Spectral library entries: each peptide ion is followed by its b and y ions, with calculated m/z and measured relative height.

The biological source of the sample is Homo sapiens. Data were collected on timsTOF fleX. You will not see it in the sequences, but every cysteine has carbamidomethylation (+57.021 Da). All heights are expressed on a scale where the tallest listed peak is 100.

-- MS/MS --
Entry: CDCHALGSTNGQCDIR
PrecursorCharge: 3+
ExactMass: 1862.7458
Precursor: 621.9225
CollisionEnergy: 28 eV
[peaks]
587.22(100%) = b(11)++
845.32(29%) = b(15)++
862.38(79%) = y(7)
1050.46(19%) = y(9)
1107.48(46%) = y(10)

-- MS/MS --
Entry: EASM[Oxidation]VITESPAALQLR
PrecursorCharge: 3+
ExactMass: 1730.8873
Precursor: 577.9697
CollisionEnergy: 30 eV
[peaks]
435.15(83%) = b(4)
748.35(75%) = b(7)
855.50(35%) = y(8)
877.40(12%) = b(8)
964.43(100%) = b(9)
984.55(70%) = y(9)
1061.48(45%) = b(10)
1085.59(75%) = y(10)

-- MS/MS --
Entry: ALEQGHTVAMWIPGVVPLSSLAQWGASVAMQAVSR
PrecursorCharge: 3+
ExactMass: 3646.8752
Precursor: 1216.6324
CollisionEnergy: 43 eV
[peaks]
836.43(33%) = b(8)
845.44(72%) = b(16)++
861.46(26%) = y(8)
907.46(16%) = b(9)
948.49(55%) = y(9)
950.51(73%) = b(18)++
980.01(100%) = y(19)++
994.03(55%) = b(19)++
1019.53(53%) = y(10)
1029.54(43%) = y(20)++
1038.50(36%) = b(10)
1076.55(69%) = y(11)
1094.09(62%) = b(21)++
1107.59(44%) = y(22)++
1129.60(97%) = b(22)++
1156.11(50%) = y(23)++
1193.63(29%) = b(23)++
1212.66(53%) = y(24)++

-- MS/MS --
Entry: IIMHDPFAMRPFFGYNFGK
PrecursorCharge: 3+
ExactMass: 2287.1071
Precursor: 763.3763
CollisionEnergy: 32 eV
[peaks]
965.96(31%) = y(16)++
969.46(100%) = b(16)++
1031.48(33%) = y(17)++
1056.50(31%) = b(9)
1071.51(64%) = b(18)++
1076.52(17%) = y(9)

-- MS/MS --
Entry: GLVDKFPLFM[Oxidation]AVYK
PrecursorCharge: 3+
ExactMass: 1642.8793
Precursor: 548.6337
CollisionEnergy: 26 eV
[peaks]
774.39(15%) = y(6)
887.47(67%) = y(7)
984.52(100%) = y(8)
1131.59(58%) = y(9)
1259.69(39%) = y(10)

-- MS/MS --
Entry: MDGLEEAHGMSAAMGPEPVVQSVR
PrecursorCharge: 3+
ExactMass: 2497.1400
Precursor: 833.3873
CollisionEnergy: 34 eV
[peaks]
857.85(82%) = b(17)++
876.93(64%) = y(17)++
913.51(35%) = y(8)
940.38(84%) = b(9)
955.91(100%) = b(19)++
1010.56(91%) = y(9)
1041.49(38%) = y(20)++
1067.58(35%) = y(10)
1071.42(74%) = b(10)
1126.54(62%) = y(22)++

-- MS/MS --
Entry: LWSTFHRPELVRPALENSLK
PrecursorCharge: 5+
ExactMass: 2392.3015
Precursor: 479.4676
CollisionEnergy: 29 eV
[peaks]
772.38(100%) = b(6)
774.44(14%) = y(7)
871.49(25%) = y(8)
953.54(16%) = y(16)++
967.03(82%) = b(16)++

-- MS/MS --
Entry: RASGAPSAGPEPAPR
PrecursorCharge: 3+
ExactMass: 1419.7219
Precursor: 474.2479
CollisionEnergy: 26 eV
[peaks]
755.38(76%) = b(9)
794.42(89%) = y(8)
881.45(84%) = y(9)
978.50(100%) = y(10)
981.47(89%) = b(11)

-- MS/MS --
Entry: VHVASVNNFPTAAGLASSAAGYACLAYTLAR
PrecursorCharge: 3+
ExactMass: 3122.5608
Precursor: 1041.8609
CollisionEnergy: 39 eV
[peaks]
862.44(9%) = b(18)++
897.96(46%) = b(19)++
908.46(44%) = y(18)++
933.48(100%) = b(20)++
943.98(34%) = y(19)++
961.99(54%) = b(21)++
967.50(47%) = y(8)
968.49(30%) = b(9)
1030.02(26%) = y(21)++
1038.54(72%) = y(9)
1043.52(68%) = b(22)++
1078.54(46%) = y(22)++
1079.04(48%) = b(23)++
1201.60(30%) = y(10)
1308.67(32%) = b(13)
1400.70(9%) = y(13)

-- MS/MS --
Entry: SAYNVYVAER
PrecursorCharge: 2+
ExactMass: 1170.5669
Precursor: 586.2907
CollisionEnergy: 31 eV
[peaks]
637.33(30%) = y(5)
736.40(20%) = y(6)
797.38(17%) = b(7)
850.44(45%) = y(7)
997.46(8%) = b(9)
1013.51(100%) = y(8)

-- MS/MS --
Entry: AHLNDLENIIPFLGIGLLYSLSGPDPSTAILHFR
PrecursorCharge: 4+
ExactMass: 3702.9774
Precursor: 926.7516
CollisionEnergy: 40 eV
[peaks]
454.22(13%) = b(8)++
551.26(14%) = b(5)
699.36(12%) = y(13)++
793.38(3%) = b(7)
799.42(14%) = y(15)++
857.50(13%) = y(7)
859.47(15%) = b(16)++
880.95(5%) = y(16)++
907.43(10%) = b(8)
916.01(23%) = b(17)++
937.49(11%) = y(17)++
944.53(2%) = y(8)
972.55(11%) = b(18)++
994.04(25%) = y(18)++
1020.51(100%) = b(9)
1022.55(19%) = y(19)++
1041.58(30%) = y(9)
1079.09(11%) = y(20)++
1097.60(6%) = b(20)++
1107.60(18%) = y(21)++
1133.59(11%) = b(10)
1154.14(2%) = b(21)++
1156.61(8%) = y(10)
1164.14(7%) = y(22)++
1286.20(21%) = y(24)++